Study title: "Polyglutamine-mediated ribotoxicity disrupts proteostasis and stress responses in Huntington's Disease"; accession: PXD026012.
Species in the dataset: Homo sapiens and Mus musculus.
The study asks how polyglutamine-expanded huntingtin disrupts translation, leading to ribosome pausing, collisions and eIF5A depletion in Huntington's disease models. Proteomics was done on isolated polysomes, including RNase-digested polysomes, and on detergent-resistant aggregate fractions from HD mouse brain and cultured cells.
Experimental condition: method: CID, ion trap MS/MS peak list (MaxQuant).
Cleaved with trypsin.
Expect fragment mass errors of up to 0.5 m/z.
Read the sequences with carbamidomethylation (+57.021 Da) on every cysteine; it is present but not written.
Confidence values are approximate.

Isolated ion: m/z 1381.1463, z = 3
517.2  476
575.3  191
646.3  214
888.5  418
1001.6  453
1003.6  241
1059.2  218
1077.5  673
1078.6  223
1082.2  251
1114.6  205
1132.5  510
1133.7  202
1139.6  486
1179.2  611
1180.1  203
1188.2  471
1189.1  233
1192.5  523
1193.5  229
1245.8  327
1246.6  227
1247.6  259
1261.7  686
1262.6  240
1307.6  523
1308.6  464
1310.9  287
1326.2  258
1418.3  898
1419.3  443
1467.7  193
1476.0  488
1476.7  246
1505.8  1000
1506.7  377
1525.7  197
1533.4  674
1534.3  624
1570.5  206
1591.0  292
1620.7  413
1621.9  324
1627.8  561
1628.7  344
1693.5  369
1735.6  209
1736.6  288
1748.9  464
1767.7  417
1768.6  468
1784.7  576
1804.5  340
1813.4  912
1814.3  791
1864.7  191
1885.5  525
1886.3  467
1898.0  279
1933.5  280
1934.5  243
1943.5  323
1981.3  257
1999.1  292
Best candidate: KEDSDEEEDDDSEEDEEDDEDEDEDEDEIEPAAMK and a sodium ion in place of a proton (+21.982 Da), position not fixed by the fragments
Certainty: high, 90%
Could also be: -
Protein: Nucleolin (NCL, P19338)
Protein positions: 142-176
Neutral mass: 4140.417 Da
Marked peaks:
  1505.8 b25++
  1813.4 b30++
  1418.3 y24++
  1261.7 b21++
  1533.4 y26++
  1077.5 b9
  1627.8 b27++
  1885.5 y32++
  1192.5 b10
  1307.6 b11
  1132.5 y10
  1476.0 y25++
  517.2 y5
  1188.2 y20++
  1768.6 b15 13C
  1748.9 b29++
  1308.6 b11 13C
  1001.6 y17++
  888.5 y8
  1767.7 b15
  1620.7 y14
  1245.8 y21++
  1621.9 y14 13C
  1591.0 y27++
  1247.6 y11
  1326.2 b22++
  1003.6 y9
  1193.5 b10 13C
  1078.6 b9 13C
  1059.2 y18++
  646.3 y6
  1735.6 y15
  1570.5 b26++
  1114.6 y10-H2O or y19-H2O++
  575.3 b5